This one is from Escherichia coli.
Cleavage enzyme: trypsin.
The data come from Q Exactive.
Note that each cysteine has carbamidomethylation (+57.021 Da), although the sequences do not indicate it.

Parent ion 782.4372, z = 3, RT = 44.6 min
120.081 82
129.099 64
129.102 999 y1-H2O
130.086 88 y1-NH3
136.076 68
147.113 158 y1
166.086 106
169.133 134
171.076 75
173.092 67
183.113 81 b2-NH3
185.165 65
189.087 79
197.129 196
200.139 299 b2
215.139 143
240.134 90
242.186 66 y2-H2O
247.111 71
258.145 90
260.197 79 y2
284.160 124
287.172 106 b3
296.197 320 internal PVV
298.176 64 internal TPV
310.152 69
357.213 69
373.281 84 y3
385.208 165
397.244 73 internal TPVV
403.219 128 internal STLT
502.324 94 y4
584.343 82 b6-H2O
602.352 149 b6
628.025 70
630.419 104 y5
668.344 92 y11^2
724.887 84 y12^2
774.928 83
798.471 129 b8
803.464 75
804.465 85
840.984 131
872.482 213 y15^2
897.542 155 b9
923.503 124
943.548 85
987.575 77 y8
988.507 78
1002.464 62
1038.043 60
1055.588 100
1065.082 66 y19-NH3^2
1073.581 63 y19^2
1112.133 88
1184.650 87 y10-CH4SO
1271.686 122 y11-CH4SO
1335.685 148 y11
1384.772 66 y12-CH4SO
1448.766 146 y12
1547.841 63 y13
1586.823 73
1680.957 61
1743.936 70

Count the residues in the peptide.
21 residues.

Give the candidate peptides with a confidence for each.
AKSTLTPVVISNM[Oxidation]DEIKELIK
ID confidence: confident

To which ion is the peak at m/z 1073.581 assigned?
m/z 1073.581 is labelled y19^2, which refers to the last 19 residues (STLTPVVISNMDEIKELIK), charge 2+.